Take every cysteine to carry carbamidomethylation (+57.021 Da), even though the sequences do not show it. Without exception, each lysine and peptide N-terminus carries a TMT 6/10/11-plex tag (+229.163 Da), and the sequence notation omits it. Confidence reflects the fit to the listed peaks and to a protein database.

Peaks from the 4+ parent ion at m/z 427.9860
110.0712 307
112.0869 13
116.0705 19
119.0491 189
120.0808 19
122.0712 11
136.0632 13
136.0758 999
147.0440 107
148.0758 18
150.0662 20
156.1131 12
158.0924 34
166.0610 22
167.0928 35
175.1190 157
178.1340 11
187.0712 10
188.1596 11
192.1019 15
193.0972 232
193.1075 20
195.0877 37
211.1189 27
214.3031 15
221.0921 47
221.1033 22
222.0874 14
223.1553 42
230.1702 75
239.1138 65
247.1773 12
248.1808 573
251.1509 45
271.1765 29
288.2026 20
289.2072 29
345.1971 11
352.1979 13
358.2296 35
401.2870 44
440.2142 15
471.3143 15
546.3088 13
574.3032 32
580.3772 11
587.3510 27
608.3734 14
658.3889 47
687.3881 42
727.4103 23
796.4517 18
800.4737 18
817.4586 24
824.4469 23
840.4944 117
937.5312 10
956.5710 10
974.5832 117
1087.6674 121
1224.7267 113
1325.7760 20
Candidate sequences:
#1 YGYTHLSAGELLR	0.90
Mods: only the fixed ones; Theoretical neutral mass: 1707.9147 Da; Matched intensity: 56%; Bond coverage: 5 of 12; Neutral mass: 1707.915 Da; Order taken from the database: Y1-S7, G9-E10
Labelled peaks: 110.07 (Imm-H), 112.09 (Imm-R-NH3), 136.08 (Imm-Y), 158.09 (y1-NH3), 175.12 (y1), 187.07 (int. GE), 193.10 (int. GY-CO), 211.12 (int. TH-CO), 221.09 (int. GY), 221.10 (int. TH-H2O), 223.16 (int. HL-CO), 230.17 (whole tag), 239.11 (int. TH), 251.15 (int. HL), 271.18 (y2-NH3), 288.20 (y2), 352.20 (int. THL), 401.29 (y3), 587.35 (y5), 658.39 (y6), 727.41 (y7-H2O), 840.49 (y8-H2O)

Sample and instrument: The origin of the sample is Homo sapiens. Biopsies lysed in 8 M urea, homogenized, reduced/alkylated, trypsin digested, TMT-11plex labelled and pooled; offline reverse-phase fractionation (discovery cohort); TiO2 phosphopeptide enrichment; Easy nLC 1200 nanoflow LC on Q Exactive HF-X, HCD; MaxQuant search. The peptides come from proteins digested with trypsin. Instrument used: Q Exactive HF-X. Peaks come from MaxQuant's processed lists, in which most multiply charged fragments are given as 1+.